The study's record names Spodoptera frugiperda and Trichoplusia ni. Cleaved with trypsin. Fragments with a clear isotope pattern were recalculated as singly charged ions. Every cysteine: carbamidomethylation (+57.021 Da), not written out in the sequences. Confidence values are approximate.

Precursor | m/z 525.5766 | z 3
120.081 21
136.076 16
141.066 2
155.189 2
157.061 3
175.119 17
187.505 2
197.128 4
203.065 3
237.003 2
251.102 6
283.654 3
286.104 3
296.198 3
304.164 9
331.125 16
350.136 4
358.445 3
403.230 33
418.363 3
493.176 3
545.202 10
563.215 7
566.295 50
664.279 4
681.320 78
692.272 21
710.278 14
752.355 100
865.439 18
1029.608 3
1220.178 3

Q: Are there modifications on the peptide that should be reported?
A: None to report.

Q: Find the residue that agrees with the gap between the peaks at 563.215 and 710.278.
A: Taking the difference yields 147.063, in agreement with phenylalanine (F), residue mass 147.068.

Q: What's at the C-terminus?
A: Arginine, i.e. R.

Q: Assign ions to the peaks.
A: 175.119 y1 +R | 304.164 y2 +E | 403.230 y3 +V | 566.295 y4 +Y | 283.654 y4++ | 681.320 y5 +D | 752.355 y6 +A | 865.439 y7 +L | 203.065 b2 +SD | 331.125 b3 +Q | 563.215 b5 +MT | 710.278 b6 +F | 545.202 b5-H2O | 692.272 b6-H2O | 350.136 internal ADY | 120.081 immonium F | 136.076 immonium Y

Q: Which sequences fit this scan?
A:
1. SDQMTFLADYVER (very high, 99%)

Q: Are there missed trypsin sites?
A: No missed cleavages.

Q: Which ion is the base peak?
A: The peak at m/z 752.355 is the ion y6, which here means the last 6 residues (ADYVER), charge 1+.